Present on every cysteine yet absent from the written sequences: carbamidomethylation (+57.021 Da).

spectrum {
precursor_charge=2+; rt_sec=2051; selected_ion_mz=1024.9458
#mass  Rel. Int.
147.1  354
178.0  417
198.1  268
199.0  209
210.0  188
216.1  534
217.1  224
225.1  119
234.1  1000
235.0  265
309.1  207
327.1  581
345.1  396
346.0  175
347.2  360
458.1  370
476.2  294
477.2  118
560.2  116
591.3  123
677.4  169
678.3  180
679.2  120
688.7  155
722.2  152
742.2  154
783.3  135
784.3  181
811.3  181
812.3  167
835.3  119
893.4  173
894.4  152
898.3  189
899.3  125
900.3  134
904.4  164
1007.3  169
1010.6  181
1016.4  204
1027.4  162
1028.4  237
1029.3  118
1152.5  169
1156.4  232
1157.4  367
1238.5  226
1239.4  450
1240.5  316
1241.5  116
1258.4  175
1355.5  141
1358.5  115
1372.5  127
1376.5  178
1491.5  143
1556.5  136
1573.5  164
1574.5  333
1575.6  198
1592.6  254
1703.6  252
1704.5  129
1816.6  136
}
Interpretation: [Formyl]-TSQLTDHSEETNSDELSK
Estimated probability: 0.90
Theoretical neutral mass: 2047.8818 Da | Precursor error: -2.3 ppm | Backbone bonds with an ion: 13 of 17 | Stretches of unproven order: T1-Q3, T5-D6, T11-N12
Peak assignments:
ion	m/z
y1	147.1
y2	234.1
y3	347.2
y4	476.2
y5	591.3
y6	678.3
y8	893.4
y11	1238.5
y12++	688.7
b3	345.1
b4	458.1
b7	811.3
b8	898.3
b9	1027.4
b10	1156.4
b14	1573.5
y2-H2O	216.1
y12-NH3	1358.5
b3-H2O	327.1
b11-H2O	1239.4
b14-NH3	1556.5
a7	783.3
y4 13C	477.2
b8 13C	899.3
b11-H2O 13C	1240.5

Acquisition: The digest was prepared with trypsin. The fragmentation method was HCD. MS2 resolution: low (0.5 m/z tolerance).